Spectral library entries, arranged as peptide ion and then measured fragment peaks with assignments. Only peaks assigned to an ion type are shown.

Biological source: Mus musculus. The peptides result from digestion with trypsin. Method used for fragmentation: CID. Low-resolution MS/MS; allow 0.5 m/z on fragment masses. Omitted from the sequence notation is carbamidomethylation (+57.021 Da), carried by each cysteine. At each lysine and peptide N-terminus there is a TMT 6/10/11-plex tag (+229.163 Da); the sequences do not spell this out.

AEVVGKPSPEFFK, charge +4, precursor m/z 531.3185
<pre>
262.2; 8% "y2++"
335.8; 22% "y3++"
376.2; 32% "y1"
377.2; 5% "y1 isotope"
430.2; 3% "b2"
448.8; 22% "y5++"
501.2; 3% "a3"
505.2; 3% "y2-H2O"
521.9; 100% "b6++"
523.2; 30% "y2"
524.3; 7% "y2 isotope"
540.9; 25% "y7++"
613.9; 35% "b8++"
628.4; 6% "b4"
670.2; 9% "y3"
671.3; 2% "y3 isotope"
718.3; 11% "b10-H2O++ or b10-NH3++"
727.0; 54% "b10++"
747.9; 3% "y9++"
800.5; 29% "b11++"
</pre>
How sure: 99%

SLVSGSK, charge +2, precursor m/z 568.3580
<pre>
289.2; 8% "a1"
317.2; 28% "b1"
376.3; 18% "y1"
402.3; 10% "a2"
412.1; 6% "b2-H2O"
430.3; 50% "b2"
431.3; 5% "b2 isotope"
463.2; 9% "y2"
501.4; 10% "a3"
520.3; 34% "y3"
529.2; 67% "b3"
530.2; 11% "b3 isotope"
559.3; 84% "prec-H2O++"
607.2; 100% "y4"
608.2; 13% "y4 isotope"
616.2; 23% "b4"
673.2; 8% "b5"
706.3; 53% "y5"
707.3; 6% "y5 isotope"
760.3; 11% "b6"
819.4; 41% "y6"
</pre>
How sure: 99%